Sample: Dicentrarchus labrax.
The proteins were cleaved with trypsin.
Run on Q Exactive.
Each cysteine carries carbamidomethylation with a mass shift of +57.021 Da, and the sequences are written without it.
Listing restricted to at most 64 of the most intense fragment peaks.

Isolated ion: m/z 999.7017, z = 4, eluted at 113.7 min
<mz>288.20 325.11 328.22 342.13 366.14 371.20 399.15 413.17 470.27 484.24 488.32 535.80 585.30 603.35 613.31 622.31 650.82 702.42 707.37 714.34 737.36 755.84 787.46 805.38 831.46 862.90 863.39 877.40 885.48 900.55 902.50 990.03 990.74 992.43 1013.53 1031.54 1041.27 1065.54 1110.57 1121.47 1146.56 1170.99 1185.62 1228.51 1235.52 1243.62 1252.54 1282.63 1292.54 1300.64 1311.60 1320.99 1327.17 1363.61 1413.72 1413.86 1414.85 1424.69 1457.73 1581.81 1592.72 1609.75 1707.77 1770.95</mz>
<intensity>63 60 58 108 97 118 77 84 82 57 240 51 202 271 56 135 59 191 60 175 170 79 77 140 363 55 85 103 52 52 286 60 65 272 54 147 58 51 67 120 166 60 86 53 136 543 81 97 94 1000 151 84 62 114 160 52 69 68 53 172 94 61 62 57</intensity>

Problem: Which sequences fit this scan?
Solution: RVDVDEYDENKFVDEEDGGENQLGPDEAEVDSLIR (confidence 99%)

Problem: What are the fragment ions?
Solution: 288.20 = y2, 342.13 = internal PDE, 371.20 = b3, 399.15 = internal GPDE, 413.17 = internal PDEA, 470.27 = b4, 488.32 = y4, 585.30 = b5, 603.35 = y5, 613.31 = y11-H2O++, 622.31 = y11++, 650.82 = y12++, 702.42 = y6, 707.37 = y13++, 714.34 = b6, 755.84 = b12++, 805.38 = b13++, 831.46 = y7, 862.90 = b14++, 863.39 = b14++ M+1, 877.40 = b7, 885.48 = y8-NH3, 902.50 = y8, 992.43 = b8, 1013.53 = y9-H2O, 1031.54 = y9, 1121.47 = b9, 1146.56 = y10, 1170.99 = b20++, 1235.52 = b10, 1243.62 = y11, 1282.63 = y12-H2O, 1300.64 = y12, 1363.61 = b11, 1413.72 = y13, 1592.72 = b13-NH3, 1609.75 = b13

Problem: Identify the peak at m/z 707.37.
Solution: The identity of the m/z 707.37 peak is y13++: the last 13 residues (LGPDEAEVDSLIR), charge 2+.

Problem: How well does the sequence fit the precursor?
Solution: The calculated m/z comes out at 999.7030, for an error of -1.3 ppm.

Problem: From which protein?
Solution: Actin-related protein 2/3 complex subunit 5 (A0A8C4D8L2), residues 12 to 46.

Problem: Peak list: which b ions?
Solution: b3, b4, b5, b6, b7, b8, b9, b10, b11, b12, b13, b14 and b20.